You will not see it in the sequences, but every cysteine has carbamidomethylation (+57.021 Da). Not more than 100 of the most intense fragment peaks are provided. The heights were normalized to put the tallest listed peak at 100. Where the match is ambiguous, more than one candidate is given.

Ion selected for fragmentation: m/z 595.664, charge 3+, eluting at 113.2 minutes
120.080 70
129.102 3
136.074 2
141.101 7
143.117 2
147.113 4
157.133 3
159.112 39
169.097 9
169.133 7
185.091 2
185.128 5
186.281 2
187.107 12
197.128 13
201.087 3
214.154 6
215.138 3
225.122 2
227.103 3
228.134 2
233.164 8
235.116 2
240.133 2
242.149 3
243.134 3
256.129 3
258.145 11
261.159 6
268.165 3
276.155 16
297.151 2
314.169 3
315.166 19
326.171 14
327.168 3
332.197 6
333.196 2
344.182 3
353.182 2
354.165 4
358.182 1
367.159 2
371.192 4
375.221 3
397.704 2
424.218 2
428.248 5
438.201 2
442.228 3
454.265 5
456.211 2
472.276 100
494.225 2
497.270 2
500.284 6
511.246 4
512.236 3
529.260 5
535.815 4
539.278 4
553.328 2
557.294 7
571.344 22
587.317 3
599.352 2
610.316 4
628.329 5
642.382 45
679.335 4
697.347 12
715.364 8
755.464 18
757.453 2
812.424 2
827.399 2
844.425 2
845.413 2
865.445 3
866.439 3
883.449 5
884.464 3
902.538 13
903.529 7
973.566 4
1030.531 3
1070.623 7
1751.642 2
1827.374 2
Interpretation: SVQLEASPAFLAVPVEK
Match confidence: 99%
Chemical formula: C82H133N19O25
Calculated monoisotopic mass: 1783.9720 Da
Protein's organism: Homo sapiens
Measured neutral mass: 1783.970 Da
Fragment ions: 147.113 [y1+] | 276.155 [y2+] | 375.221 [y3+] | 472.276 [y4+] | 571.344 [y5+] | 642.382 [y6+] | 755.464 [y7+] | 902.538 [y8+] | 973.566 [y9+] | 1070.623 [y10+] | 535.815 [y10++] | 187.107 [b2+] | 315.166 [b3+] | 428.248 [b4+] | 557.294 [b5+] | 628.329 [b6+] | 715.364 [b7+] | 812.424 [b8+] | 883.449 [b9+] | 1030.531 [b10+] | 129.102 [y1-H2O+] | 258.145 [y2-H2O+] | 454.265 [y4-H2O+] | 553.328 [y5-H2O+] | 169.097 [b2-H2O+] | 297.151 [b3-H2O+] | 539.278 [b5-H2O+] | 610.316 [b6-H2O+] | 697.347 [b7-H2O+] | 865.445 [b9-H2O+] | 159.112 [a2+] | 157.133 [internal LA-CO] | 169.133 [internal VP-CO] | 185.091 [internal SP] | 185.128 [internal LA] | 197.128 [internal VP] | 201.087 [internal EA] | 214.154 [internal QL-CO] | 215.138 [internal LE-CO] | 225.122 [internal LE-H2O] | 228.134 [internal VQ] | 233.164 [internal FL-CO] | 242.149 [internal QL] | 243.134 [internal LE] | 256.129 [internal ASP] | 261.159 [internal FL] | 268.165 [internal AVP] | 314.169 [internal LEA] | 326.171 [internal PVE] | 327.168 [internal ASPA] | 332.197 [internal AFL] | 353.182 [internal QLE-H2O] | 371.192 [internal QLE] | 442.228 [internal QLEA] | 500.284 [internal PAFLA] | 599.352 [internal PAFLAV] | 120.080 [imm F]

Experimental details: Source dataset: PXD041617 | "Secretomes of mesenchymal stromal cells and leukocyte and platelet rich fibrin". Species: Homo sapiens. The proteins had been digested by trypsin. Acquisition: HCD on LTQ Orbitrap Elite.